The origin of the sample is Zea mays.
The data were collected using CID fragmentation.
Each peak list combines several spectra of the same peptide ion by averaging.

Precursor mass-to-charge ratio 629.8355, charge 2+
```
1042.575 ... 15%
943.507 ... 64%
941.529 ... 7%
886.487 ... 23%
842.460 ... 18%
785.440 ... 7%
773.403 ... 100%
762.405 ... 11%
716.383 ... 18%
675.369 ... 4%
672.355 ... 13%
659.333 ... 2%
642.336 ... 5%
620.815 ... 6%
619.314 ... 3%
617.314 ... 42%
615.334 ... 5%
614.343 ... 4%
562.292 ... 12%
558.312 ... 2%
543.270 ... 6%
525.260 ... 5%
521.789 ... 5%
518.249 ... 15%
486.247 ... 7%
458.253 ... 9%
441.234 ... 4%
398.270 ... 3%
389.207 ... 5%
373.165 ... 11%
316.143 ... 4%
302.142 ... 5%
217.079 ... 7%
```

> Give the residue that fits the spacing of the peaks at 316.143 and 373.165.
A difference of 57.022 is observed; it matches glycine (G), residue mass 57.021.

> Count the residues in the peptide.
12 residues.

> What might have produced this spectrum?
TDVGLGVVEVDR (confident)

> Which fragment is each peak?
773.403 is y7; 943.507 is y9; 617.314 is y5; 886.487 is y8; 716.383 is y6; 518.249 is y4; 1042.575 is y10; 373.165 is b4; 458.253 is a5; 217.079 is b2; 486.247 is b5; 543.270 is b6; 620.815 is parent-18^2; 525.260 is b6-18; 521.789 is y10^2; 642.336 is b7; 389.207 is y3; 614.343 is a7; 316.143 is b3

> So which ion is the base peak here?
The ion y7 gives the peak at m/z 773.403; it corresponds to the last 7 residues (GVVEVDR), charge 1+.

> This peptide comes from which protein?
Rubisco accumulation factor 1, chloroplastic (RAF1, B4FR29), residues 345 to 356.

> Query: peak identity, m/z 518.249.
Ion: y4. m/z: 518.249. Corresponds to the last 4 residues (EVDR), charge 1+.

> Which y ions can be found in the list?
y3, y4, y5, y6, y7, y8, y9 and y10.